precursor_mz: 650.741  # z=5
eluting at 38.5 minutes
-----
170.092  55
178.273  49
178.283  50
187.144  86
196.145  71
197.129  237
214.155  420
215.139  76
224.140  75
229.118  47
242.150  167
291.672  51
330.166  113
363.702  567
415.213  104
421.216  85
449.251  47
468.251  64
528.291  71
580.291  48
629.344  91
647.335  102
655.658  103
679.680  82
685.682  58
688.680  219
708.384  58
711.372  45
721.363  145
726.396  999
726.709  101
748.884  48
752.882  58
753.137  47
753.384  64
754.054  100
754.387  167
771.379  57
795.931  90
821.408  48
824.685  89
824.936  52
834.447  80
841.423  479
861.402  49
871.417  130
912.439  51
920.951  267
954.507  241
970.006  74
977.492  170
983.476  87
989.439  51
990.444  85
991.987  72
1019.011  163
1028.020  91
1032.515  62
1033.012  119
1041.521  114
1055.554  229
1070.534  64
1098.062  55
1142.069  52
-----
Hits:
1) QLPERNLTSASNPNHPPEVLTLDPTLHMK [confident, 99%]
Mods: none
Elemental formula: C141H229N41O45S
Calculated monoisotopic mass: 3248.6612 Da
Explained intensity: 67%
Backbone bonds with an ion: 12 of 28
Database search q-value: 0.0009
From protein: M-phase phosphoprotein 9 (MPHOSPH9, Q99550)
Organism: Homo sapiens
Annotation:
187.144	internal LT-CO
197.129	internal LT-H2O
214.155	a2
215.139	internal LT
224.140	b2-H2O
229.118	internal EV
242.150	b2
330.166	internal TLD
363.702	y6 2+
415.213	y3
421.216	y7 2+
449.251	internal PTLH
528.291	y4
580.291	internal PTLHM
629.344	y5
647.335	parent-NH3 5+
708.384	y6-H2O
721.363	b6-NH3
726.396	y6
752.882	b14-H2O 2+
753.384	b14-H2O 2+ 13C
795.931	y14 2+
821.408	b15-H2O 2+
834.447	b7-NH3
841.423	y7
954.507	y8
970.006	y17 2+
983.476	b18-NH3 2+
991.987	b18 2+
1032.515	b19-H2O 2+
1033.012	b19-NH3 2+
1041.521	b19 2+
1055.554	y9
1098.062	b20 2+

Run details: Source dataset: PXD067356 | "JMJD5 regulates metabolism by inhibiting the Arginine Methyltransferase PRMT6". The study covers Homo sapiens and Mus musculus. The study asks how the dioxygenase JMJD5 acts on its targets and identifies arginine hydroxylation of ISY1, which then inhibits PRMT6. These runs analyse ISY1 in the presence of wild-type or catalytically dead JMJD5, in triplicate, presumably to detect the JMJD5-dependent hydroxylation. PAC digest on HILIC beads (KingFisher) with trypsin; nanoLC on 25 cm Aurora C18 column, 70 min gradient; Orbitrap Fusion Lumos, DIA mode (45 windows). Conditions of this sample: genotype: JMJD5 wild type. Digest: trypsin. Measured on Orbitrap Fusion Lumos (HCD).